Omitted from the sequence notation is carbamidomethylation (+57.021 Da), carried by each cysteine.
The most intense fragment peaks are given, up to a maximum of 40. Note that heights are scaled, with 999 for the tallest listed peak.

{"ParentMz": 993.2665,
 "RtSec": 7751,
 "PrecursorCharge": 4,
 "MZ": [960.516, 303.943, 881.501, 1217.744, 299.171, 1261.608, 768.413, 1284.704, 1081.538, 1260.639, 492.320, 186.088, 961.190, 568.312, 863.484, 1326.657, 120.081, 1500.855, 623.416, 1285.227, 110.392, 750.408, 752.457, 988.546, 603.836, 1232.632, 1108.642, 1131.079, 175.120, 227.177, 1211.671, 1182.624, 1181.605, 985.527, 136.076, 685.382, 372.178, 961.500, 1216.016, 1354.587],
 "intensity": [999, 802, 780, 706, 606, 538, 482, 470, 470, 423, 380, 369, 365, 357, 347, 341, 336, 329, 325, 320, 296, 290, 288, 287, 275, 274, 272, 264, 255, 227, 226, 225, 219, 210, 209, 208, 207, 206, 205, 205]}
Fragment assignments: [(175.120, "y(1) +R"), (1081.538, "y(19)^2+"), (1131.079, "y(20)^2+ +V"), (1181.605, "y(21)^2+ +T"), (1260.639, "y(23)^2+ +GT"), (988.546, "b(10)"), (568.312, "b(11)^2+ +F"), (603.836, "b(12)^2+ +A"), (1326.657, "b(25)^2+"), (1261.608, "b(24)-NH3^2+"), (120.081, "F immonium"), (136.076, "Y immonium")]
Interpretation: YRGAVGSLALFALMGTTVCSAFQHLGWIRPGLGYGSR, probability 90%
Molecular formula: C180H277N51O47S2
Error: +1.9 ppm
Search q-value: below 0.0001
Source protein: Glutathione S-transferase 3, mitochondrial (Mgst3, Q9CPU4)
Location: 113-149
Measured neutral mass: 3969.037 Da
Order not fixed by the main ion series: Y1-L10, L13-M14, G15-T16, C19-L25, G26-S36

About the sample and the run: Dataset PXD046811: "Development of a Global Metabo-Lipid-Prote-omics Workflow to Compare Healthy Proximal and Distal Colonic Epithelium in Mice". Taxonomy: Mus musculus. Sample details: genotype: wild type; health: healthy. Digestion protease: trypsin. Peptides were fragmented with HCD and the spectra were recorded on Q Exactive HF-X.